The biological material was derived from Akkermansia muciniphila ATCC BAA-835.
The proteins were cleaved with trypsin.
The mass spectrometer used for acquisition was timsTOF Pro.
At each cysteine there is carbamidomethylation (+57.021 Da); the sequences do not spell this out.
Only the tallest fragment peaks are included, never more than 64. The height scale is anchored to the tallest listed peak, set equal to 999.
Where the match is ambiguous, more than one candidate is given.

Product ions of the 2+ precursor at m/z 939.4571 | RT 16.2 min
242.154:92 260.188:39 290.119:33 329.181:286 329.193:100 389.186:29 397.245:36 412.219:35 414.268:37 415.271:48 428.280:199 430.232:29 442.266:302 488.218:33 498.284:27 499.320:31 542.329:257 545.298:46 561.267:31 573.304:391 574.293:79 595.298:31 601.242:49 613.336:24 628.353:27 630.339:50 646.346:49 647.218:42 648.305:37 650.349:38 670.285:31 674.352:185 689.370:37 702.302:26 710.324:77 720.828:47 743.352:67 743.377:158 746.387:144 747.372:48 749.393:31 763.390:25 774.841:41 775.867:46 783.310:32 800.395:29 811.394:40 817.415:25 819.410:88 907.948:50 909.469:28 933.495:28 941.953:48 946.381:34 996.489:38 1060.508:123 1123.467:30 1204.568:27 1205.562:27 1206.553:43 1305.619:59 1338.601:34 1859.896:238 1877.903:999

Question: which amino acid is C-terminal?
It is lysine (K).

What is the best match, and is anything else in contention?
SGIAIMTSGGDAAGM[Oxidation]NPAIK - 99%

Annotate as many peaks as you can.
y4+ 428.280, y5+ +N 542.329, y6+ +M[Oxidation] 689.370, y7+ +G 746.387, y8+ +A 817.415, y11+ +GDA 1060.508, y13+ +SG 1204.568, y14+ +T 1305.619, b4+ 329.181, b5+ +I 442.266, b6+ +M 573.304, b7+ +T 674.352, y15-NH3++ 710.324, b8-H2O+ 743.377, b9-H2O+ 800.395, a5+ 414.268, precursor+ 1877.903, y13+ isotope 1205.562

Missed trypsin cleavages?
There are none.

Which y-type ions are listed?
y4, y5, y6, y7, y8, y11, y13 and y14.

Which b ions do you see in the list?
b4, b5, b6 and b7.

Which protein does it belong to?
6-phosphofructokinase (Amuc_0210, B2UMA5), residues 2 to 21.